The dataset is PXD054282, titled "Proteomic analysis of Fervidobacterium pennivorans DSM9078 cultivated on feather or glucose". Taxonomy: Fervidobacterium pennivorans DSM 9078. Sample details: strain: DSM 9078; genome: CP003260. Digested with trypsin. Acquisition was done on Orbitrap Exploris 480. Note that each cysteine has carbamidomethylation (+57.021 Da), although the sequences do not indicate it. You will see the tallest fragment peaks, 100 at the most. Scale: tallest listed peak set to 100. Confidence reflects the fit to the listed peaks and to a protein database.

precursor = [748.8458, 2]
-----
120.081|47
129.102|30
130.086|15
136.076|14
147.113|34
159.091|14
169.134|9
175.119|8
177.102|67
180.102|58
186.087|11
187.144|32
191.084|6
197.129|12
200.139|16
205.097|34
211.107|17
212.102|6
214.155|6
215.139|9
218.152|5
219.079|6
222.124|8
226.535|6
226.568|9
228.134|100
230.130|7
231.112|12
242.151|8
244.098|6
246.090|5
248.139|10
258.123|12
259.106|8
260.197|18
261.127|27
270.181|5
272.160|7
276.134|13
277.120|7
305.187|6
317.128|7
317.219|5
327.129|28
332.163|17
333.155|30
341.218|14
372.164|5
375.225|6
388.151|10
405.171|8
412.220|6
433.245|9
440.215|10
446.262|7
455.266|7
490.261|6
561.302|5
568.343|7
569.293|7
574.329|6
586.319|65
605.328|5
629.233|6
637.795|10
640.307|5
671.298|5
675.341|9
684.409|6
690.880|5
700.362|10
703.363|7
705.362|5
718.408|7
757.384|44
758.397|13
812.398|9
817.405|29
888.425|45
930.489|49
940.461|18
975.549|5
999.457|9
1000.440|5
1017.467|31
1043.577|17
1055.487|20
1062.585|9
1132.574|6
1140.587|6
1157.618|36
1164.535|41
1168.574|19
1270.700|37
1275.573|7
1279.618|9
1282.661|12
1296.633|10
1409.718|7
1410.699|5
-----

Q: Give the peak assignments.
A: [(147.113, "y1 +K"), (260.197, "y2 +I"), (375.225, "y3 +D"), (586.319, "y5 +PN"), (700.362, "y6 +N"), (757.384, "y7 +G"), (888.425, "y8 +M"), (1017.467, "y9 +E"), (1164.535, "y10 +F"), (205.097, "b2 +GF"), (333.155, "b3 +Q"), (129.102, "y1-H2O"), (130.086, "y1-NH3"), (569.293, "y5-NH3"), (999.457, "y9-H2O"), (1000.440, "y9-NH3"), (1275.573, "y11-NH3"), (637.795, "y11-H2O^2"), (177.102, "a2"), (327.129, "internal PND"), (440.215, "internal PNDI"), (120.081, "Imm-F")]

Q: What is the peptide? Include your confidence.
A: GFQFEMGNPNDIK (confidence 0.99)

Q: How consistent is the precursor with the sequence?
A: +0.3 ppm, based on a calculated m/z of 748.8456.

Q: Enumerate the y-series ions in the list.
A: y1, y2, y3, y5, y6, y7, y8, y9 and y10.